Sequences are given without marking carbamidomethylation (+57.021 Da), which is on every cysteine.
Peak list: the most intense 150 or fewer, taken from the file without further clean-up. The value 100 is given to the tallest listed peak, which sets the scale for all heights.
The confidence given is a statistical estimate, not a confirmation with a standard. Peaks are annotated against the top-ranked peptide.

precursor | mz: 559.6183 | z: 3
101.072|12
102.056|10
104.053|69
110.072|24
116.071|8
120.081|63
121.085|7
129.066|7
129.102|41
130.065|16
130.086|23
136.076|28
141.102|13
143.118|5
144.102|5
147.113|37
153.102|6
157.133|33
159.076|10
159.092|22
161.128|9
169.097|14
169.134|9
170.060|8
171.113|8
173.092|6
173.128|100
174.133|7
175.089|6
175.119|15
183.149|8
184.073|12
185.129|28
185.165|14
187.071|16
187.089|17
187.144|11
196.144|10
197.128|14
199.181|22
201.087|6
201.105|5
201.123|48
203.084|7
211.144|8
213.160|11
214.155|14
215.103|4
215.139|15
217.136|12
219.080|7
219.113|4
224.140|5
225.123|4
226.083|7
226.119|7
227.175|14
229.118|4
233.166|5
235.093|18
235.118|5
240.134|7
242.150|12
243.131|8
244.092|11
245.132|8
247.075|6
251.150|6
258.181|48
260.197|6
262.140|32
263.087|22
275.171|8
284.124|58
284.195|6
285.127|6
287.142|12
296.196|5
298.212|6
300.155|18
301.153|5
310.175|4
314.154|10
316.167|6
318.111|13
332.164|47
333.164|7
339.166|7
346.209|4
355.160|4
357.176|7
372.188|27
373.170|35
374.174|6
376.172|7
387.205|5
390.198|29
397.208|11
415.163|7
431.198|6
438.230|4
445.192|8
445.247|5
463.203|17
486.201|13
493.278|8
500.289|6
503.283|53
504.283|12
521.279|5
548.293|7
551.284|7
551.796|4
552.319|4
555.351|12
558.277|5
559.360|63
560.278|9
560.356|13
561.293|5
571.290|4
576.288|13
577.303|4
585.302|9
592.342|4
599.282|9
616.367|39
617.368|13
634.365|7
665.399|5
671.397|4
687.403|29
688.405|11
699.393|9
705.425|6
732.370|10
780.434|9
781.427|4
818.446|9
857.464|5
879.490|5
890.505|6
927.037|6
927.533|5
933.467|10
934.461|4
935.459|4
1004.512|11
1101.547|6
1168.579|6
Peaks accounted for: 147.113 y(1) +K, 262.140 y(2) +D, 390.198 y(3) +Q, 503.283 y(4) +I, 616.367 y(5) +L, 687.403 y(6) +A, 818.446 y(7) +M, 933.467 y(8) +D, 1004.512 y(9) +A, 551.284 y(10)++ +P, 201.123 b(2) +SL, 332.164 b(3) +M, 463.203 b(4) +M, 576.288 b(5) +L, 129.102 y(1)-H2O, 130.086 y(1)-NH3, 372.188 y(3)-H2O, 373.170 y(3)-NH3, 187.089 y(3)-NH3++, 314.154 b(3)-H2O, 445.192 b(4)-H2O, 173.128 a(2), 548.293 a(5), 284.124 int. PAD, 298.212 int. ALI, 316.167 int. MAL, 318.111 int. ADM, 357.176 int. IQD, 376.172 int. LMM, 397.208 int. LPAD, 415.163 int. PADM, 431.198 int. DMAL, 486.201 int. PADMA, 599.282 int. PADMAL, 101.072 immonium Q, 104.053 immonium M, 174.133 a(2) 13C, 285.127 int. PAD 13C, 333.164 b(3) 13C, 374.174 y(3)-NH3 13C, 504.283 y(4) 13C, 617.368 y(5) 13C, 688.405 y(6) 13C
Leading candidate: SLMMLPADMALIQDK
How sure: confident, 99%
Mods: none; Precursor mass error: -1.0 ppm; Cleavages seen: 13 of 14; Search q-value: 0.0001; Protein's organism: Neurospora crassa; Neutral mass: 1675.833 Da; Residues whose order the peaks leave open: S1-L2

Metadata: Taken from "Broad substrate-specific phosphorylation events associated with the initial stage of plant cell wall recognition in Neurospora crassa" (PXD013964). Source organism: Neurospora crassa. The protease here was trypsin. The experiment used Q Exactive as its mass spectrometer.